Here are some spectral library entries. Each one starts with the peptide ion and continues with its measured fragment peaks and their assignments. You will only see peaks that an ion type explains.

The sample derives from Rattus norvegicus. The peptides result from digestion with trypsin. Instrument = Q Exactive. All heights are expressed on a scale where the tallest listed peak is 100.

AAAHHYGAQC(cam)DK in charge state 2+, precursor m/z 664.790
841.342|100 (y7); 978.412|81 (y8); 323.184|60 (a4); 351.179|56 (b4); 460.242|50 (a5)
129.102|47 (y1-H2O); 678.287|46 (y6); 422.174|40 (y3); 147.113|36 (y1); 488.240|29 (b5)
262.140|23 (y2); 181.109|15 (int. AH-CO); 651.299|14 (b6); 130.086|14 (y1-NH3); 143.081|13 (b2)
209.102|12 (int. AH); 907.418|11 (b9); 489.707|11 (y8²⁺); 558.240|10 (y9²⁺); 301.132|10 (int. HY)
779.359|10 (b8); 708.326|9 (b7); 533.201|7 (y4-NH3); 275.126|7 (int. HH); 621.268|7 (y5)
133.042|6 (C(cam) immonium); 247.130|6 (int. HH-CO)
Match confidence: 99%